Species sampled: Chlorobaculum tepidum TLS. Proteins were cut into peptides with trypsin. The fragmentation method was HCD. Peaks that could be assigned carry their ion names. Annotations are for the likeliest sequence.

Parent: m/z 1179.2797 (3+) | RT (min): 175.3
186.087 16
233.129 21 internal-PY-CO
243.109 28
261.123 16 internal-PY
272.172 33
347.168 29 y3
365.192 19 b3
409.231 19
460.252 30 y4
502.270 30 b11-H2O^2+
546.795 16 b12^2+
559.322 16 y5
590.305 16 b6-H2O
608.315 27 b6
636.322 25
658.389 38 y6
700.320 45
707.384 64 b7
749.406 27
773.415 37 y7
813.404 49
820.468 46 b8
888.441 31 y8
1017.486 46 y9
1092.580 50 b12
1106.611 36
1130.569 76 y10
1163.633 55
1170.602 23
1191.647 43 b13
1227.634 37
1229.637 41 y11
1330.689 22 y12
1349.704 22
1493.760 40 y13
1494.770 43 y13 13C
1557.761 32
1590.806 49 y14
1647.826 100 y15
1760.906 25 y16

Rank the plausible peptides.
NIHATAVIGSGAVLGEGVEIGPYTVIEDDVVIGDR (firm)
Probable second peptide in the scan: GQGAYM(+15.99)TDVDGNTYLDYVGSWGPFILGSM(+15.99)HPR, 3+, precursor 1179.53. Ions: 186.087: b2; 243.109: b3; 272.172: y2; 409.231: y3; 700.320: y6; 813.404: y7; 1170.602: y10; 1227.634: y11; 1557.761: y14